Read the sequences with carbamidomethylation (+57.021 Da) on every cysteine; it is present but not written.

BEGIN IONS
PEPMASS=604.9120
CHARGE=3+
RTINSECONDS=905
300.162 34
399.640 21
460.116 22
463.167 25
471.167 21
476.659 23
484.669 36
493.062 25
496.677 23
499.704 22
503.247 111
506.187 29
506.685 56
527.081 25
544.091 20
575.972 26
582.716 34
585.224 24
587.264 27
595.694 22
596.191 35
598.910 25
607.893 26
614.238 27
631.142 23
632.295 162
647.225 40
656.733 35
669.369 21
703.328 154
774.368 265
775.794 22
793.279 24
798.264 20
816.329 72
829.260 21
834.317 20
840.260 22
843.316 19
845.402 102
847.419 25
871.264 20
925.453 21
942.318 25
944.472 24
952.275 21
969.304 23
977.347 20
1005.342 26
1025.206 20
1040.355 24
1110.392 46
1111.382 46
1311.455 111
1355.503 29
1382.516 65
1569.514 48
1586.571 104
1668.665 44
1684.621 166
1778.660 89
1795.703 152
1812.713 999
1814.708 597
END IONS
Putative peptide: KVDDEGGDVAAAEADAAR with an iron(III) ion in place of three protons (+52.911 Da); the site is not settled [90%]
From protein: STI1 domain-containing protein (PDIGIT_LOCUS1198, A0A9W4XDS8); Position in protein: 282-299; Species: Periconia digitata; Precursor neutral mass: 1811.714 Da
Marked peaks:
| m/z | ion |
|---|---|
| 300.16 | y3-NH3 |
| 484.67 | b9++ |
| 582.72 | b12-NH3++ |
| 585.22 | y12++ |
| 587.26 | b5 |
| 598.91 | parent-H2O+++ |
| 632.30 | y6 |
| 647.23 | b13-NH3++ |
| 703.33 | y7 |
| 774.37 | y8 |
| 793.28 | y16++ |
| 834.32 | y17-NH3++ |
| 845.40 | y9 |
| 944.47 | y10 |
| 1110.39 | b11 |
| 1355.50 | y14 |
| 1684.62 | y17 |
| 1812.71 | parent |

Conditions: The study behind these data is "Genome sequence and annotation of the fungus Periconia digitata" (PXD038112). The sample under study is from Periconia digitata. Conditions of this sample: strain: Y3 (CNCM I-4278); material: mycelium. Digested with trypsin. MS/MS acquired on timsTOF Pro.